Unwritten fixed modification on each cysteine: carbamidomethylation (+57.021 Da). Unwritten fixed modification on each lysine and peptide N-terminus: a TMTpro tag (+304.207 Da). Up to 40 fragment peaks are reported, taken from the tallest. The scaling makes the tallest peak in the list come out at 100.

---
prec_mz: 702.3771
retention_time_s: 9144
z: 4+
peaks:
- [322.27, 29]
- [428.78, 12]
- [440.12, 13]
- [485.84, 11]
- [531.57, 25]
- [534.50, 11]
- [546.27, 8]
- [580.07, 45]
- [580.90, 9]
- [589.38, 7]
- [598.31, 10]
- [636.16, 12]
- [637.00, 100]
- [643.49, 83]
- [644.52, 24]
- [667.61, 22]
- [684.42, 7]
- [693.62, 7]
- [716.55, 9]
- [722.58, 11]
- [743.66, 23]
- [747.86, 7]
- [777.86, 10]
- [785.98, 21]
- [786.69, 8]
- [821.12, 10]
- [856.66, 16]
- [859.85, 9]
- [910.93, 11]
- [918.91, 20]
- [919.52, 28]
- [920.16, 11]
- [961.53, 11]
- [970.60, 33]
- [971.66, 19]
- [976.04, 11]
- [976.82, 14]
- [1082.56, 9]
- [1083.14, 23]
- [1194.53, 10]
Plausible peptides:
#1 LLPDLNPVEQFFQGNFPGSVQR - 0.90
Formula: C123[13C]7H197N31[15N]2O36
Share of listed intensity explained: 46%
Backbone bonds with an ion: 10 of 21
Order taken from the database: L1-L2, P3-D4, P7-V8, E9-F11, G14-F16, G18-R22
Ion assignments:
* 322.27 = y6(2+)
* 531.57 = b2
* 546.27 = y5
* 643.49 = y6
* 644.52 = y6 isotope
* 743.66 = b4
* 785.98 = b11(2+)
* 821.12 = y14(2+)
* 856.66 = b5
* 859.85 = b12(2+)
* 918.91 = y16(2+)
* 961.53 = y9
* 970.60 = b6
* 971.66 = b6 isotope
* 976.04 = y17(2+)
* 1082.56 = b16(2+)

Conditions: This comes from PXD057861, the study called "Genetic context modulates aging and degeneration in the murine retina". The sample is from Mus musculus. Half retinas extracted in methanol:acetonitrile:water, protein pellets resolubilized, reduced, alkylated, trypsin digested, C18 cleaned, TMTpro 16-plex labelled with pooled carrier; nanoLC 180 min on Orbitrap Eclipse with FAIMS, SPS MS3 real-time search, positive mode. Conditions of this sample: material: retina; mixed conditions: nine mouse strains at 4, 12 and 18 months, both sexes, plus pooled carrier channel. Digestion protease: trypsin. Instrument = Orbitrap Eclipse; fragmentation = CID. Fragment m/z values are accurate only to about 0.5.